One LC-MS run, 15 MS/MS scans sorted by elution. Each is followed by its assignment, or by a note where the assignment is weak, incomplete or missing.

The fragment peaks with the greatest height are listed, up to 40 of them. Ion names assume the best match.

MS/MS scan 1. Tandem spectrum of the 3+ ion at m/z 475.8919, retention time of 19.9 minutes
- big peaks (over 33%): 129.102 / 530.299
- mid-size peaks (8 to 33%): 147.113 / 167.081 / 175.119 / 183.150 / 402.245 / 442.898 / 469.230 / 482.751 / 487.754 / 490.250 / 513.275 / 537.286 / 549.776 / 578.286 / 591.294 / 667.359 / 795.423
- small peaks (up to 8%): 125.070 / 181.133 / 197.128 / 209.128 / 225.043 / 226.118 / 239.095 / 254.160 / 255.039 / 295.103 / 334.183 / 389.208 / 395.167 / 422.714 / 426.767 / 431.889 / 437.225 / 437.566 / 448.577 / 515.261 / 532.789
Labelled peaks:
175.119: y1
334.183: y5 2+
402.245: y3
513.275: y4-NH3
515.261: y8 2+
530.299: y4
549.776: y9-H3PO4 2+
667.359: y5
795.423: y6
Possible identities:
1. KTS(+79.97)YAQHQQVR | very likely, 85%
2. KT(+79.97)SYAQHQQVR | long shot, 10%
3. KTSY(+79.97)AQHQQVR | long shot, 5%

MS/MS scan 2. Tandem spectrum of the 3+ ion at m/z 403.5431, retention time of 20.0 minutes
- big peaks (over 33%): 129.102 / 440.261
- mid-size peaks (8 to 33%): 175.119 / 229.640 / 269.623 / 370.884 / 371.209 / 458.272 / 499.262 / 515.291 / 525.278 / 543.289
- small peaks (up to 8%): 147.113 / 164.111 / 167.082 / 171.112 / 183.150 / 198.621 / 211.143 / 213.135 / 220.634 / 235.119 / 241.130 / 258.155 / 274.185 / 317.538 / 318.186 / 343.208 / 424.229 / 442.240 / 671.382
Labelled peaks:
175.119: y1
220.634: y4-H3PO4 2+
241.130: b2-NH3
258.155: b2
269.623: y4 2+
274.185: y2
343.208: y3-H3PO4
370.884: p-H3PO4 3+
424.229: b4-H2O
440.261: y4-H3PO4
442.240: b4
515.291: a5
525.278: b5-H2O
543.289: b5
671.382: b6
Possible identities:
1. RTPSTKPS(+79.97)VR | near certain, 99%

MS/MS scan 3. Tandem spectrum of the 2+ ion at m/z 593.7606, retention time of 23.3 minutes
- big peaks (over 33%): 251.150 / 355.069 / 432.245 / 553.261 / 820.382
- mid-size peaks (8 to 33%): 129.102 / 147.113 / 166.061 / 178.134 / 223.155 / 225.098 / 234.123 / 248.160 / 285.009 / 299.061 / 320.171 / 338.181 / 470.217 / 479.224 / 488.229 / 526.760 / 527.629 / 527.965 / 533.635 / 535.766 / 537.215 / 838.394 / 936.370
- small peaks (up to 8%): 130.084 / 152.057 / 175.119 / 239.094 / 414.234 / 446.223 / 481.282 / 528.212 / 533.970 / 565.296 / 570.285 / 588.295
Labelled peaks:
129.102: y1-H2O
130.084: y1-NH3
147.113: y1
223.155: a2
225.098: internal HS
248.160: y2
251.150: b2
320.171: b3-H2O
338.181: b3
414.234: y4-H2O
432.245: y4
488.229: y9-H3PO4 2+
528.212: y9-H2O 2+
537.215: y9 2+
588.295: y6-H3PO4
838.394: y8-H3PO4
936.370: y8
Possible identities:
1. LHSYSS(+79.97)PSTK | likely, 75%
2. LHSYS(+79.97)SPSTK | long shot, 20%

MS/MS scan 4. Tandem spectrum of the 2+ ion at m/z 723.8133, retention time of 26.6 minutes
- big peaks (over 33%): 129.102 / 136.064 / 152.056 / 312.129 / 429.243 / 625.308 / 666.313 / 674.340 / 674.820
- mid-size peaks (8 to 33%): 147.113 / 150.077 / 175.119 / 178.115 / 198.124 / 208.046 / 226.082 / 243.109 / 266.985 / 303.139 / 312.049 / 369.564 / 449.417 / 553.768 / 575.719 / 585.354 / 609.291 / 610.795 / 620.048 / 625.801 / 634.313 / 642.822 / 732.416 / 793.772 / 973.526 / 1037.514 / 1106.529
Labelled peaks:
129.102: y1-H2O
147.113: y1
226.082: b2-NH3
243.109: b2
312.129: b3-H3PO4
429.243: y4
553.768: y10-H3PO4 2+
585.354: y5
674.820: p-H3PO4 2+
732.416: y6
973.526: y9-CH4SO
1037.514: y9
1106.529: y10-H3PO4
Possible identities:
1. NQS(+79.97)GTM(+15.99)FRPGQK | near certain, 98%

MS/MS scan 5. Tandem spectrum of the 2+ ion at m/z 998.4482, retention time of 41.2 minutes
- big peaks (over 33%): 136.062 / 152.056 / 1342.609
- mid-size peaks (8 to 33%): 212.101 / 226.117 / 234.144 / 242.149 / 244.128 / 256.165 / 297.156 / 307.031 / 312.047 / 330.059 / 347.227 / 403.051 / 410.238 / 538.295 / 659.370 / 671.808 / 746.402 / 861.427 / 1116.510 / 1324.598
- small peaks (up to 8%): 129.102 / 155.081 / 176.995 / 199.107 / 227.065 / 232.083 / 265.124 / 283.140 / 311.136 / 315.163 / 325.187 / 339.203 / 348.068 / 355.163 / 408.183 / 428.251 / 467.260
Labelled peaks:
129.102: y1-H2O
234.144: y2
242.149: internal LQ
256.165: b3
347.227: y3
467.260: b5-H2O
538.295: b6-H2O
659.370: y6
671.808: y13-H3PO4 2+
746.402: y7
861.427: y8
1116.510: y11-H3PO4
1342.609: y13-H3PO4
Possible identities:
1. AALQTAPES(+79.97)ADDSPSQLSK | very likely, 90%

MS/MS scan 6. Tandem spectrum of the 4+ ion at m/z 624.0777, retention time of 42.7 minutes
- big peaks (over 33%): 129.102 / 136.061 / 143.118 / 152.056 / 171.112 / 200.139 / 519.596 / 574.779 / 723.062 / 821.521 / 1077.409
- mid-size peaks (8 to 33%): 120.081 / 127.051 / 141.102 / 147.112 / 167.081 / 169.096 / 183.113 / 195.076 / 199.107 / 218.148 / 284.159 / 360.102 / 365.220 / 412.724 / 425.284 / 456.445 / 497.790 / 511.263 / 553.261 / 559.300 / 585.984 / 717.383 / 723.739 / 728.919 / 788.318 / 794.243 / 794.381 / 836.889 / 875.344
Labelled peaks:
120.081: imm(F)
129.102: b2 2+
147.112: y1
183.113: y3 2+
200.139: y2-H2O
218.148: y2
365.220: y3
412.724: y8-H3PO4 2+
559.300: y5
821.521: b8
836.889: y16 2+
Possible identities:
1. KKPSVLPAPPEGATPTS(+79.97)PVGHFAK | likely, 75%
2. KKPSVLPAPPEGAT(+79.97)PTSPVGHFAK | long shot, 10%

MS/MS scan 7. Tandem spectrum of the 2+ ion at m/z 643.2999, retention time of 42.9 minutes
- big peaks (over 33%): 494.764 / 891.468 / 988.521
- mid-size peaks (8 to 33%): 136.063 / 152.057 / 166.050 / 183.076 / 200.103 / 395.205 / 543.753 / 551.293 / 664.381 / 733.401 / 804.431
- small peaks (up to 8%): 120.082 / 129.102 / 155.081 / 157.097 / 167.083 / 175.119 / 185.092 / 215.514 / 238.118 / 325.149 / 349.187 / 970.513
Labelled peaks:
129.102: internal GV-CO
157.097: internal GV
167.083: internal PS-H2O
175.119: y1
183.076: b2-NH3
185.092: internal PS
200.103: b2
395.205: y3
494.764: y10-H3PO4 2+
543.753: y10 2+
551.293: y5
664.381: y6
733.401: y7-H3PO4
804.431: y8-H3PO4
891.468: y9-H3PO4
988.521: y10-H3PO4
Possible identities:
1. AQPSAS(+79.97)LGVGYR | near certain, 98%

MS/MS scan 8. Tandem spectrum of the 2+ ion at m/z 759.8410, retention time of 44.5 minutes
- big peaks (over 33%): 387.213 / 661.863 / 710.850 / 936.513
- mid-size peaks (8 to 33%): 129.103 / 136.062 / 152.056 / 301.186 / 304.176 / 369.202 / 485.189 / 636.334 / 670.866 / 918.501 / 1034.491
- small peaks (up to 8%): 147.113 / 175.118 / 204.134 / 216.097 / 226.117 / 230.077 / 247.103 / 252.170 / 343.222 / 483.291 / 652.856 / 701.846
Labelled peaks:
129.103: y1-H2O
147.113: y1
204.134: y2
301.186: y3
304.176: b2
387.213: b3-H3PO4
483.291: y5-H3PO4
485.189: b3
710.850: p-H3PO4 2+
936.513: y10-H3PO4
1034.491: y10
Possible identities:
1. RFT(+79.97)PPSTALS(+79.97)PGK | very likely, 90%

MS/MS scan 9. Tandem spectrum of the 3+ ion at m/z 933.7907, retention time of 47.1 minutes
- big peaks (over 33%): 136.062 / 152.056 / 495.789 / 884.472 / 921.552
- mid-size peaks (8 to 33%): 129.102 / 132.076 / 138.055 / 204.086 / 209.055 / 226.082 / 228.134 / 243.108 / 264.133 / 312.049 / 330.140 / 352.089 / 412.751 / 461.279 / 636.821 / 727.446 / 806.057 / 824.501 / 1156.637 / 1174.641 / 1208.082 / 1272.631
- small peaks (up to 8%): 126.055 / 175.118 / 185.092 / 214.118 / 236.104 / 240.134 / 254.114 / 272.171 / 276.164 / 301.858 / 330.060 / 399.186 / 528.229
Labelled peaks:
175.118: y1
185.092: internal SP
226.082: b2-NH3
243.108: b2
276.164: y2
330.140: b3
352.089: internal PSS(+79.97)
399.186: internal PTEA
412.751: y7 2+
461.279: y8 2+
495.789: y9-H3PO4 2+
528.229: internal PTEAE
636.821: y11 2+
727.446: y6
824.501: y7
921.552: y8
1272.631: y11
Possible identities:
1. NQSPTEAEKPASSSLPSS(+79.97)PPPQLLTR | likely, 80%
2. NQSPTEAEKPASSSLPS(+79.97)SPPPQLLTR | long shot, 5%

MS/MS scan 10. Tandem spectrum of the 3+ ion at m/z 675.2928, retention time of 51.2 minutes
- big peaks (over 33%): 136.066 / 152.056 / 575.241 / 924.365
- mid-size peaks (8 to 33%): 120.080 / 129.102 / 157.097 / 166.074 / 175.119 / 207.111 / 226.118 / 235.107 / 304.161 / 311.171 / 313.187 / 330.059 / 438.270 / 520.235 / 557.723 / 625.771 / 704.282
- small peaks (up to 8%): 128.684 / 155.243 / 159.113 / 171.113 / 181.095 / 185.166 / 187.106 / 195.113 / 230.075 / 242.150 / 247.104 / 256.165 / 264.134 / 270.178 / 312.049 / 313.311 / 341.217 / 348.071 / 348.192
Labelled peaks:
175.119: y1
207.111: a2
235.107: b2
304.161: y2
348.192: b3
520.235: y4
575.241: y10-H3PO4 2+
625.771: y11-H3PO4 2+
704.282: y6-H3PO4
924.365: y8-H3PO4
Possible identities:
1. AYLQSITPQGYS(+79.97)DSEER | very likely, 95%

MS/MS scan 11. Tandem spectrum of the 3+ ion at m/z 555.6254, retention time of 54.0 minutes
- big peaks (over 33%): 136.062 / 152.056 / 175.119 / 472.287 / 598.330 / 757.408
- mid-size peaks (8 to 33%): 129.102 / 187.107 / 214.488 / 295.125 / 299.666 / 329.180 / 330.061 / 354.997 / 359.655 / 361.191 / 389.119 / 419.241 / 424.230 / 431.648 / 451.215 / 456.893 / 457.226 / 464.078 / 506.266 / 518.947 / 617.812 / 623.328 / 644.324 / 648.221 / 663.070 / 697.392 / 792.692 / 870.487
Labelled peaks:
175.119: y1
299.666: y6-H3PO4 2+
472.287: y4
598.330: y6-H3PO4
644.324: b6
697.392: y7-H3PO4
757.408: b7
870.487: b8
Possible identities:
1. KGEISELLVGS(+79.97)PSIR | very likely, 90%

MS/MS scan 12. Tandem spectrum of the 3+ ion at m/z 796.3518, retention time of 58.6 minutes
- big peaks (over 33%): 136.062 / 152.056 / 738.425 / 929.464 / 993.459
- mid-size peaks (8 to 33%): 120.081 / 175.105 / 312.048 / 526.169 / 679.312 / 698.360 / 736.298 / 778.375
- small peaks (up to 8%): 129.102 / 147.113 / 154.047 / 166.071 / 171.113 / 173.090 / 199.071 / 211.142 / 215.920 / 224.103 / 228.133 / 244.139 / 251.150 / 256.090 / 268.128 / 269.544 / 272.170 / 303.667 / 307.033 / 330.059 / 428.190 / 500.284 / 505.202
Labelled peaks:
244.139: b2
428.190: b4-H3PO4
500.284: y4-CH4SO
505.202: b9 2+
526.169: b4
679.312: y5
736.298: b6
778.375: y6
929.464: y9-CH4SO
993.459: y9
Possible identities:
1. RSS(+79.97)DPLGDTASNLGSAVDELM(+15.99)R | likely, 65%
2. RS(+79.97)SDPLGDTASNLGSAVDELM(+15.99)R | long shot, 25%

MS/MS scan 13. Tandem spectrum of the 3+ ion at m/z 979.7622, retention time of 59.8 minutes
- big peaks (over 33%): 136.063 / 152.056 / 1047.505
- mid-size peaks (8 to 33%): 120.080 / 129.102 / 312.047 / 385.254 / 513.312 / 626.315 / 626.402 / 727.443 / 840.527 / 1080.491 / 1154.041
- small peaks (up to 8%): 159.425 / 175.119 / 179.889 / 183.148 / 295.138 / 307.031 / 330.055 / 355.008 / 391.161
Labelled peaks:
120.080: imm(F)
175.119: y1
385.254: y3
391.161: internal QDF
513.312: y4
626.402: y5
727.443: y6
840.527: y7
1080.491: y18-H3PO4 2+
1154.041: y19-H3PO4 2+
Possible identities:
1. AAQDFFSTC(+57.02)RS(+79.97)PEAC(+57.02)C(+57.02)ELTLQPLR | likely, 65%
2. AAQDFFS(+79.97)TC(+57.02)RSPEAC(+57.02)C(+57.02)ELTLQPLR | long shot, 15%
3. AAQDFFST(+79.97)C(+57.02)RSPEAC(+57.02)C(+57.02)ELTLQPLR | long shot, 10%

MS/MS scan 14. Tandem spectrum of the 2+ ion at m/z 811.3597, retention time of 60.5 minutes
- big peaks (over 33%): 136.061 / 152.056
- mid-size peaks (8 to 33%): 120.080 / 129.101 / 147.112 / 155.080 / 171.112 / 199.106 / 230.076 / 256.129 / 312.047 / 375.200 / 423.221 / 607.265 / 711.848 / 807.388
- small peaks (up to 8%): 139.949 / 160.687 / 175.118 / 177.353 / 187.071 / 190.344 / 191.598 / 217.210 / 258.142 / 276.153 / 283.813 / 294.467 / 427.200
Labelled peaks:
120.080: imm(F)
129.101: y1-H2O
147.112: y1
171.112: a2
199.106: b2
256.129: b3
258.142: y2-H2O
276.153: y2
423.221: y3
607.265: y5-H3PO4
711.848: y13-H3PO4 2+
807.388: y7-H3PO4
Possible identities:
1. TPGFSVQSIS(+79.97)DFEK | likely, 80%
2. TPGFSVQS(+79.97)ISDFEK | long shot, 15%

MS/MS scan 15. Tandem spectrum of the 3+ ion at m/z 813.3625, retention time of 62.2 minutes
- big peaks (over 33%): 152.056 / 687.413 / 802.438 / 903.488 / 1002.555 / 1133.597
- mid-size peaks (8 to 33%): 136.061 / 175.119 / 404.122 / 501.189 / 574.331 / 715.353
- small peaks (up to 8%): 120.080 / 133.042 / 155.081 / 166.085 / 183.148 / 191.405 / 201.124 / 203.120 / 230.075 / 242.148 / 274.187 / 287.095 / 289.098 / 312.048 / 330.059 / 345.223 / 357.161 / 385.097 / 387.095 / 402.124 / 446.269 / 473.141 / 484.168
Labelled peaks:
133.042: imm(C(cam))
175.119: y1
201.124: internal VT
230.075: b2
242.148: internal IQ
274.187: y2
287.095: b3
345.223: y3
385.097: b4-NH3
402.124: b4
404.122: internal C(+57.02)QD
446.269: y4
484.168: b5-NH3
501.189: b5
574.331: y5
687.413: y6
802.438: y7
903.488: y8
1002.555: y9
1133.597: y10
Possible identities:
1. DNGDVC(+57.02)QDC(+57.02)IQMVTDIQTAVR | near certain, 99%

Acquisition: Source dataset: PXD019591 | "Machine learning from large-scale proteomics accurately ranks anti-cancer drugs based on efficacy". Sample species: Homo sapiens. Recorded for this sample: material: cancer cell line. Peptides were generated by digestion with trypsin. MS/MS acquired on Q Exactive Plus.